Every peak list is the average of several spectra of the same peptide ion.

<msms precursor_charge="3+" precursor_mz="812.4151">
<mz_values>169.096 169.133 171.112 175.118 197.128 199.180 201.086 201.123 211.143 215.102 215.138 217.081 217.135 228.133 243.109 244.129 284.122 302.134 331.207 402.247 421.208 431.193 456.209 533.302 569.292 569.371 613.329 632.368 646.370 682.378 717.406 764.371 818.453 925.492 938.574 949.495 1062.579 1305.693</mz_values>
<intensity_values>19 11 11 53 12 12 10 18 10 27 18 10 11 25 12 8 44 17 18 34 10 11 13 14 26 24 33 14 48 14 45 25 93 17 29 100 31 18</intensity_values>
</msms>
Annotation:
  175.118 y(1) +R
  331.207 y(3) +GV
  402.247 y(4) +A
  646.370 y(6) +MI
  717.406 y(7) +A
  818.453 y(8) +T
  949.495 y(9) +M
  1062.579 y(10) +L
  215.102 b(2) +VD
  302.134 b(3) +S
  284.122 b(3)-18
  431.193 b(4)-18
  169.096 PA internal
  217.081 SE internal
  228.133 AGV internal
  456.209 PAASE internal
  569.292 PAASEL internal
Candidates: {"VDSFPAASELIN[+0.9840]QLMTAMIAGVR": "99%"}
Formula: C106H175N27O34S2
Theoretical neutral mass: 2434.2236 Da
Share of listed intensity explained: 65%
Bond coverage: 10 of 22
From protein: tRNA/tmRNA (uracil-C(5))-methyltransferase (trmA, P23003)
Stretches of unproven order: V1-D2, F4-Q13, M18-I19, G21-V22

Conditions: The biological material was derived from Escherichia coli. MS2 fragmentation method: HCD.